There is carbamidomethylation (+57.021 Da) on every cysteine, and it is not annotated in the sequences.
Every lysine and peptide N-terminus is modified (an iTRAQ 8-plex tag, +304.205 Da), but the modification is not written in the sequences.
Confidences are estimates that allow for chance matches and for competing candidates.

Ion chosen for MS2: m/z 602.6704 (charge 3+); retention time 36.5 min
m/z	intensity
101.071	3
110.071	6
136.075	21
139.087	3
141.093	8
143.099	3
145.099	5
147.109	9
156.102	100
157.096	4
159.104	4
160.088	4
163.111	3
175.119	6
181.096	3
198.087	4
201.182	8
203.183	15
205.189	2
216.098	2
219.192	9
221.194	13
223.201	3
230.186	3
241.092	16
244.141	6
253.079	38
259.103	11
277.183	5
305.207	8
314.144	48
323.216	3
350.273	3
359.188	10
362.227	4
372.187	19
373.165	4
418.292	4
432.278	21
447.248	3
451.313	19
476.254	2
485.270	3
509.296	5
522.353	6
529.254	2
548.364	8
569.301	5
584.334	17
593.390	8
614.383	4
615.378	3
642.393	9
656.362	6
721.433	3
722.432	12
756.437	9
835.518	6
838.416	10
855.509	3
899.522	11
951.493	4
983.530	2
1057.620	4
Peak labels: 175.12 [y1 +R], 642.39 [y6], 756.44 [y7 +N], 855.51 [y8 +V], 838.42 [b6], 951.49 [b7 +L]
ID: TGSSSNLVNPVLSAR (leaning) or TGSSSNIVNPVLSAR (doubtful)
Precursor neutral mass: 1804.989 Da

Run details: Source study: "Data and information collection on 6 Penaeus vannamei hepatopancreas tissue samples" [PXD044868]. The sample was taken from Penaeus vannamei. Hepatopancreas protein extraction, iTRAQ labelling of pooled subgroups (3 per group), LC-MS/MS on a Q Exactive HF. Sample details: material: hepatopancreas; treatment: white spot syndrome virus infection; time: 12 h post infection. Digestion of the proteins employed trypsin. Spectra were acquired on Q Exactive HF.